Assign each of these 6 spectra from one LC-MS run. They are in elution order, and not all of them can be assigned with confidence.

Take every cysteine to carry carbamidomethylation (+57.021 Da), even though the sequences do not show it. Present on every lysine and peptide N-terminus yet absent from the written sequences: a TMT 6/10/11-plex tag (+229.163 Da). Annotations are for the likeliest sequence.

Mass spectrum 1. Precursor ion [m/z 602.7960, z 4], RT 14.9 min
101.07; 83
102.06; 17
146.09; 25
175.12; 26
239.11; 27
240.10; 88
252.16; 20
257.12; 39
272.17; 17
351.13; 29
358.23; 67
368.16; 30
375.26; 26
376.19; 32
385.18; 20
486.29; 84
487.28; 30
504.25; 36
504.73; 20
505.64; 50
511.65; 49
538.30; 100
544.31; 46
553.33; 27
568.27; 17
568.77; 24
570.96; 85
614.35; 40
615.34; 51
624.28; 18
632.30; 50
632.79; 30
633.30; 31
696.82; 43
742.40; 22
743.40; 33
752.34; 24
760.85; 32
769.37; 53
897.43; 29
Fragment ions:
101.07 → imm(Q)
175.12 → y1
257.12 → y6+++
358.23 → b1
376.19 → y3
385.18 → y6++
486.29 → b2
504.25 → y4
504.73 → y8-NH3++
568.27 → y9-H2O++
568.77 → y9-NH3++
614.35 → b3
632.30 → y5
632.79 → y10-NH3++
633.30 → y10-NH3++ isotope
696.82 → y11-NH3++
742.40 → b4
752.34 → y6-NH3
760.85 → y12-NH3++
769.37 → y6
897.43 → y7
Peptide: QQQQQQQQQQQHQQSNR picked at isotope +1 - long shot; else QQQQQQQQQQ(deam)QHQQSNR - long shot; else QQQQQQ(deam)QQQQQHQQSNR - long shot; else QQQQQQQ(deam)QQQQHQQSNR - long shot

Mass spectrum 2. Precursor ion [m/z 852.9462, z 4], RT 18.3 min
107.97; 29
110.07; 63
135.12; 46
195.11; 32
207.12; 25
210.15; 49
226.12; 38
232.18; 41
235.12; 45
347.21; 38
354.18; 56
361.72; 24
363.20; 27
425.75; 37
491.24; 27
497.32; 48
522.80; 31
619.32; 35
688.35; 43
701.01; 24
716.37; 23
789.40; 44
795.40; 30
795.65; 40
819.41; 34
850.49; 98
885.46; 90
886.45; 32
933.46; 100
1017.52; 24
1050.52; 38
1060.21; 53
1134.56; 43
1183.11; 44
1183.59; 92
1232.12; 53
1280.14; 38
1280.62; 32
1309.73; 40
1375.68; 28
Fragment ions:
688.35 → b4
1017.52 → y8
Peptide: SGWQWAGGSPFRYLNWLPGSPSSEPGK picked at isotope +2 - toss-up; else SGWQWAGGSPFRYLN(deam)WLPGSPSSEPGK picked at isotope +1 - long shot; else WEDILSDDVNVARGVASLFAGRSVACVDR picked at isotope +2 - long shot

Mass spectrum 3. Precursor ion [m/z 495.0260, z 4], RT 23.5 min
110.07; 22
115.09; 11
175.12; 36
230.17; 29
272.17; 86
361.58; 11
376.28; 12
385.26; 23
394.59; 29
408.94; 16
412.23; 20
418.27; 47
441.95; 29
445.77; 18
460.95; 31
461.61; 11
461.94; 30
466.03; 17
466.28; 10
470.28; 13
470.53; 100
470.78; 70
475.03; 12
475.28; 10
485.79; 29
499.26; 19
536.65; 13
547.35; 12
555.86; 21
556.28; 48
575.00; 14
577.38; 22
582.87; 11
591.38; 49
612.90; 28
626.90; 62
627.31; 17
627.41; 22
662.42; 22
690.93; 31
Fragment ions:
175.12 → y1
230.17 → cleaved tag
272.17 → y2
394.59 → b8+++
412.23 → y4-H3PO4
418.27 → b9+++
441.95 → b10+++
460.95 → b11+++
470.53 → precursor-H3PO4++++
470.78 → precursor-H3PO4++++ isotope
499.26 → y5-H3PO4
547.35 → b7-NH3++
555.86 → b7++
556.28 → y6-H3PO4
582.87 → b8-NH3++
591.38 → b8++
626.90 → b9++
662.42 → b10++
690.93 → b11++
Peptide: GKRPAAAAAAGSAS(ph)PR - near certain
Chemical formula: C75[13C]8H144N25[15N]2O26P
Precursor error: +1.3 ppm
Order taken from the database: G1-A7, S12-S14

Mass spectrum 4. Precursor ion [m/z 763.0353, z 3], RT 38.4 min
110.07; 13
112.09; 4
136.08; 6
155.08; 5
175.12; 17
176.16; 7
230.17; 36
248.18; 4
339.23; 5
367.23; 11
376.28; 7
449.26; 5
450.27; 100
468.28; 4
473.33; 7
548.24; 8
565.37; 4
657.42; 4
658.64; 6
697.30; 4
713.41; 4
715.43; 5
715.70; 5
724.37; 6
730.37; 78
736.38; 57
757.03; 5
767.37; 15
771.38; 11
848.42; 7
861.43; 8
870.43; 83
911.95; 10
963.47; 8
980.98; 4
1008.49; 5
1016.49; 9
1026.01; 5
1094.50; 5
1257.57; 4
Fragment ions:
110.07 → imm(H)
112.09 → imm(R-NH3)
136.08 → imm(Y)
155.08 → internal-PG
175.12 → y1
230.17 → cleaved tag
339.23 → a1
367.23 → b1
450.27 → b2-H3PO4
548.24 → b2
730.37 → precursor-H3PO4+++
757.03 → precursor-H2O+++
767.37 → y7
771.38 → y14++
861.43 → y16-H2O++
870.43 → y16++
911.95 → y17-H3PO4++
963.47 → y9-NH3
1094.50 → y10-NH3
1257.57 → y11-NH3
Peptide: HT(ph)PTPGIYMGRPTYGSSR - likely; else HTPT(ph)PGIYMGRPTYGSSR - long shot

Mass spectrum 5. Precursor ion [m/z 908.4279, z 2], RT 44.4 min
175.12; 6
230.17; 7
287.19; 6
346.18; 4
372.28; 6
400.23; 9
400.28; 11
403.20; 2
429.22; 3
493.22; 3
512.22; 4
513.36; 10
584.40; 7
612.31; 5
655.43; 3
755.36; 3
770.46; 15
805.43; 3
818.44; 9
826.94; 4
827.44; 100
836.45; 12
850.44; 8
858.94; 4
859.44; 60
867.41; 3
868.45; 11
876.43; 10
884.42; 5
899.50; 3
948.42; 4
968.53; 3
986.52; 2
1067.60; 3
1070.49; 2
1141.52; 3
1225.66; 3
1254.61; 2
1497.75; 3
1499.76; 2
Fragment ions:
175.12 → y1
230.17 → cleaved tag
287.19 → b1
346.18 → y3
372.28 → a2
400.28 → b2
429.22 → y4-CH4SO
493.22 → y4
513.36 → b3
584.40 → b4
655.43 → b5
770.46 → b6
859.44 → precursor-H3PO4++
876.43 → precursor-CH4SO++
899.50 → b7
948.42 → y9-H3PO4
968.53 → b8-H3PO4
1067.60 → b9-H3PO4
1225.66 → b11-H3PO4
Peptide: GILAADES(ph)VGTM(ox)GNR - toss-up; else GILAADESVGT(ph)M(ox)GNR - long shot

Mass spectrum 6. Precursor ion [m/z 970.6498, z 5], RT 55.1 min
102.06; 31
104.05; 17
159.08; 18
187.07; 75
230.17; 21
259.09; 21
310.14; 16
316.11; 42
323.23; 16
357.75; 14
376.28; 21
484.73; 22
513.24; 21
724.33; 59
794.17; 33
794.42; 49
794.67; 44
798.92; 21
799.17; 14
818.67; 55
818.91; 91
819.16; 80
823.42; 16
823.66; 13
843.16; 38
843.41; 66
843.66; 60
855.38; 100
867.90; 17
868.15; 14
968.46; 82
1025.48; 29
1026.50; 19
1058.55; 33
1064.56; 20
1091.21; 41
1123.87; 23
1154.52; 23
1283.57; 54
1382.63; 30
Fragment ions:
102.06 → imm(E)
104.05 → imm(M)
230.17 → cleaved tag
310.14 → internal-PPD
316.11 → internal-GEE
323.23 → y3++
357.75 → y4-H3PO4++
376.28 → y1
724.33 → b4
855.38 → b5
968.46 → b6
1025.48 → b7
1154.52 → b8
1283.57 → b9
1382.63 → b10
Peptide: SYEDMIGEEVPPDQYYWAPLAQHERGS(ph)LAS(ph)LDS(ph)LRK - long shot; else SYEDMIGEEVPPDQYY(ph)WAPLAQHERGSLAS(ph)LDS(ph)LRK - long shot; else SYEDMIGEEVPPDQY(ph)YWAPLAQHERGSLAS(ph)LDS(ph)LRK - long shot; else SYEDMIGEEVPPDQYY(ph)WAPLAQHERGS(ph)LASLDS(ph)LRK - long shot

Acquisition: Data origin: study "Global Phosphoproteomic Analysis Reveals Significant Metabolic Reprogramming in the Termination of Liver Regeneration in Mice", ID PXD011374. Species of origin: Mus musculus. Recorded for this sample: material: liver; extract: phosphopeptides (IMAC enrichment). Protease: trypsin. Spectra were recorded on Q Exactive Plus using HCD fragmentation.